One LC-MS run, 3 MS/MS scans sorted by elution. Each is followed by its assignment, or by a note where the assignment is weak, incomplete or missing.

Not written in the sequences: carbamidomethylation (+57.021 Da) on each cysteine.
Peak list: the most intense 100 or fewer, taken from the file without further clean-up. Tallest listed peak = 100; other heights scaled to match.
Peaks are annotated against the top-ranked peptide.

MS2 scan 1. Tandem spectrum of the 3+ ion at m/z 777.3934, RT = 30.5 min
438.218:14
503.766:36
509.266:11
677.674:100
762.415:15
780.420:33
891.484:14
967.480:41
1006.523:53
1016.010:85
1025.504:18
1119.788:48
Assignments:
m/z 509.266: y5
m/z 780.420: y8 +GLT
m/z 1006.523: y10 +PE
m/z 503.766: y10(2+)
m/z 967.480: y19(2+)
m/z 1016.010: y20(2+) +P
m/z 677.674: y20(3+)
m/z 762.415: y8-H2O
Leading candidate: LGEPPVDGKTDTNPEGLTAAYGK [low, 60%]; else another sequence or form [low, 40%]

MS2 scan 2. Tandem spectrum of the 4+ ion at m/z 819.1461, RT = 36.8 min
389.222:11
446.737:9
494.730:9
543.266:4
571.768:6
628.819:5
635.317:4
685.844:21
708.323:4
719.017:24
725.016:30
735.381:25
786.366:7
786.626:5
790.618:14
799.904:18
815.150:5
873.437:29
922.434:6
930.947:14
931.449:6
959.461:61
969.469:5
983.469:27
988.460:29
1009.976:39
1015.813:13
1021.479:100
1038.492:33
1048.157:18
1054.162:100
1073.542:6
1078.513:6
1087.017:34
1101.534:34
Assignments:
m/z 389.222: y6(2+)
m/z 446.737: y7(2+) +D
m/z 635.317: y10(2+) +YVD
m/z 685.844: y11(2+) +T
m/z 735.381: y12(2+) +V
m/z 799.904: y13(2+) +E
m/z 873.437: y14(2+) +F
m/z 930.947: y15(2+) +D
m/z 959.461: y16(2+) +G
m/z 1009.976: y17(2+) +T
m/z 1038.492: y18(2+) +G
m/z 1087.017: y19(2+) +P
m/z 725.016: y19(3+)
m/z 983.469: y26(3+)
m/z 1054.162: y28(3+) +PD
m/z 1101.534: b10
m/z 922.434: y15-NH3(2+)
m/z 1078.513: y19-NH3(2+)
m/z 969.469: b9-H2O
m/z 1073.542: a10
m/z 931.449: y15(2+) M+1
Leading candidate: LPDSFRPSSNPGTGDFEVTYVDDTMRITR [high, 99%]
Explained intensity: 68%

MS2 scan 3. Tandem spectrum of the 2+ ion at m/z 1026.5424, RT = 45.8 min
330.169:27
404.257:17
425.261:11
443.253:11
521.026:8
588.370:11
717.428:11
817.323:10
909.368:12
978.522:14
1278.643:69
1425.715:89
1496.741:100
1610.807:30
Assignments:
m/z 404.257: y4
m/z 588.370: y6 +AL
m/z 717.428: y7 +E
m/z 978.522: y10 +GGF
m/z 1278.643: y13 +NDA
m/z 1425.715: y14 +F
m/z 1496.741: y15 +A
m/z 330.169: b3 +ESL
m/z 443.253: b4 +I
Leading candidate: ESLILAFNDAGGFEALVTGK [fairly high, 90%]
Explained intensity: 83%

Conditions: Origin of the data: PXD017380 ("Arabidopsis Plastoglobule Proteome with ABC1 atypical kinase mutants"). Sampled organism(s): Arabidopsis thaliana. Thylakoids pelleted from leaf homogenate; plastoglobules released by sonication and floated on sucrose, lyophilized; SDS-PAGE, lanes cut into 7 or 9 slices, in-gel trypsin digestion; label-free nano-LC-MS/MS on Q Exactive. Sample details: strain: Col-0; time: 2.5 weeks growth; medium: soil, 16 hour photoperiod. Digestion of the proteins employed trypsin. Source instrument: Q Exactive.